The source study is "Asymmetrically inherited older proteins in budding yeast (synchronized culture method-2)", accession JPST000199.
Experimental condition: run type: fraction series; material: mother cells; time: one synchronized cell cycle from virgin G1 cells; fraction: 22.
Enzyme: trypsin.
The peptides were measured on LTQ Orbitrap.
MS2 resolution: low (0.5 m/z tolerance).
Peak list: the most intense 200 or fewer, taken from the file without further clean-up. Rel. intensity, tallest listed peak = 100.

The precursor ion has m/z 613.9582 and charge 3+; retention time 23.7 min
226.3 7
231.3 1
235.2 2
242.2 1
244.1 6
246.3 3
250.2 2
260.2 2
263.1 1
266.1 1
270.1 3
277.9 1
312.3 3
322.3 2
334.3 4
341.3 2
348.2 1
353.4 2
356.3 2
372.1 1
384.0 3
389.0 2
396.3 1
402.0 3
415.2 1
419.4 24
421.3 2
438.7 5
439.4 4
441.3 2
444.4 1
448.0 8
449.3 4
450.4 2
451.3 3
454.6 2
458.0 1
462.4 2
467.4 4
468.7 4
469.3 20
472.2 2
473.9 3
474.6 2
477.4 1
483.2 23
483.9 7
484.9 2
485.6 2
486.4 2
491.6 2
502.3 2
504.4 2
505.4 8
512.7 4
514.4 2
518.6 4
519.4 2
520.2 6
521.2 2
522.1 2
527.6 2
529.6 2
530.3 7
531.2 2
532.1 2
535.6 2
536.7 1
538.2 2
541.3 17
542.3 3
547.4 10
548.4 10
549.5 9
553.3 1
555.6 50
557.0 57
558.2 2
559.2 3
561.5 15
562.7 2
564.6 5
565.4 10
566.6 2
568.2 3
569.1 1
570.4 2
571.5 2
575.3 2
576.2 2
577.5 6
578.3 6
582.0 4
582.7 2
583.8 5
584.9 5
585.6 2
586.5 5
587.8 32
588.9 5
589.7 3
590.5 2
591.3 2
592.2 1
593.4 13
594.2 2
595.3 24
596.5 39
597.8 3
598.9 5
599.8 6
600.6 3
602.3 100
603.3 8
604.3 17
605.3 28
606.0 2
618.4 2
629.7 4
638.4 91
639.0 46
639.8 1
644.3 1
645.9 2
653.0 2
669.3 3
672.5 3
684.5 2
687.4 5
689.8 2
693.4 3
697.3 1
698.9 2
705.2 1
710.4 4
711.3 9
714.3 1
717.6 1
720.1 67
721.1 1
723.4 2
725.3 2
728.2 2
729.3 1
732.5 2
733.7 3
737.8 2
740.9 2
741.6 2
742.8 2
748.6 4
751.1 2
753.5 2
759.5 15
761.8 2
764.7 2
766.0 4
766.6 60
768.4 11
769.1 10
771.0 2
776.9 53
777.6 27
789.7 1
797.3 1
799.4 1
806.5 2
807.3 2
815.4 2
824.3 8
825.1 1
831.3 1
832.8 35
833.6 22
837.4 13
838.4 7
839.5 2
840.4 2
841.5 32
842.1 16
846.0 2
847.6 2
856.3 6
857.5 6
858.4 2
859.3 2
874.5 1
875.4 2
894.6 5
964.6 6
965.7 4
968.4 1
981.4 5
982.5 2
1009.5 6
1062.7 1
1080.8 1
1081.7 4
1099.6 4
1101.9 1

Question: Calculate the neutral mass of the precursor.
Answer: A neutral mass of 1838.853 Da follows from (m/z − 1.00728) × 3.

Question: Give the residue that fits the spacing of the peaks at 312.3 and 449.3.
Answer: The interval measures 137.0 and matches histidine (H), residue mass 137.1.

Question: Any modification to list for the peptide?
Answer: Modifications to report: none.

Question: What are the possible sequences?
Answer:
1) GTENYYFKPQYHHR (prob. 99%)

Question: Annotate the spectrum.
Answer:
ion	m/z
y2	312.3
y3	449.3
y6	837.4
y6^2	419.4
y7^2	483.2
y8^2	557.0
y9^2	638.4
y10^2	720.1
y11^2	776.9
y12^2	841.5
y12^3	561.5
b5	565.4
b6	728.2
b7	875.4
y4-NH3 or y13^3	595.3
b6-NH3 or y10-NH3^2	711.3
b5 13C	566.6
b6 13C	729.3
y6 13C	838.4